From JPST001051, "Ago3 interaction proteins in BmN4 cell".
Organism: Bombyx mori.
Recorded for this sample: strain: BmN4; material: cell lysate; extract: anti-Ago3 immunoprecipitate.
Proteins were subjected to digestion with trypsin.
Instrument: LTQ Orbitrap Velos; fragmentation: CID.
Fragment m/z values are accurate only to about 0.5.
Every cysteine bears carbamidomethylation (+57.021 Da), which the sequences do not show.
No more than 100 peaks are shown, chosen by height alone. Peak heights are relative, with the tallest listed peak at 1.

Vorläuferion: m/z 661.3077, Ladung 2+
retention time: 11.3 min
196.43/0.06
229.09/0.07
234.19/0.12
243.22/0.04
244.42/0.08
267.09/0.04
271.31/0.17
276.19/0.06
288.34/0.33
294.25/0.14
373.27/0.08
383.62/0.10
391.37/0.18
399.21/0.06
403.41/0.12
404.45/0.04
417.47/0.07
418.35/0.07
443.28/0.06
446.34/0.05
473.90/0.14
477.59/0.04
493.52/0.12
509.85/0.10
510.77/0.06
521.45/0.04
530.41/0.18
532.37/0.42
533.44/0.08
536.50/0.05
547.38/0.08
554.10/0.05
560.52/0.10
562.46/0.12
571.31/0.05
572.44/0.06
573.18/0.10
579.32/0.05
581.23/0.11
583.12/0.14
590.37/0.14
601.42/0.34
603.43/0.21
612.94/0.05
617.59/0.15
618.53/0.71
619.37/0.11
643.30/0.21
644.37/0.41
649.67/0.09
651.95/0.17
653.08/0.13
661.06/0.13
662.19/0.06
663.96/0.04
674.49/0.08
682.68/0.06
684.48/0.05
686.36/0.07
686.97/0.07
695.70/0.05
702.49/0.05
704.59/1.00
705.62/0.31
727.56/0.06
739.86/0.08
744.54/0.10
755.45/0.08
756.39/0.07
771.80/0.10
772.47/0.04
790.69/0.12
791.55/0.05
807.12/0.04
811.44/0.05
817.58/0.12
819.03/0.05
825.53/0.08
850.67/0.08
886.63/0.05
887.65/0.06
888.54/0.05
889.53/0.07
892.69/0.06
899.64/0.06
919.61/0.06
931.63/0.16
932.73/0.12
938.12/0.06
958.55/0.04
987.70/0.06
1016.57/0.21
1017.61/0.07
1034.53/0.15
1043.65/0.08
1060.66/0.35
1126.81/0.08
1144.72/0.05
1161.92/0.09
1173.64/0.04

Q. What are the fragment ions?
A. {"288.34": "y2+ +LR", "403.41": "y3+ +D", "532.37": "y4+ +E", "603.43": "y5+ +A", "704.59": "y6+ +T", "817.58": "y7+ +I", "931.63": "y8+ +N", "1060.66": "y9+ +E", "391.37": "b3+ +CTE", "618.53": "b5+ +NI", "919.61": "b8+ +TAE", "1034.53": "b9+ +D", "271.31": "y2-NH3+", "1043.65": "y9-NH3+", "1144.72": "y10-NH3+", "373.27": "b3-H2O+", "702.49": "b6-NH3+", "772.47": "b7-H2O+", "1016.57": "b9-H2O+", "234.19": "a2+", "590.37": "a5+", "404.45": "y3+ isotope", "533.44": "y4+ isotope", "619.37": "b5+ isotope", "705.62": "y6+ isotope", "932.73": "y8+ isotope"}

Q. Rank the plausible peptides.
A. CTENITAEDLR (prob. 99%)

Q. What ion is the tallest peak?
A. Ion: y6+. m/z: 704.59. Corresponds to the last 6 residues (TAEDLR), charge 1+.

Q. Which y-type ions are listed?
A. y2, y3, y4, y5, y6, y7, y8 and y9.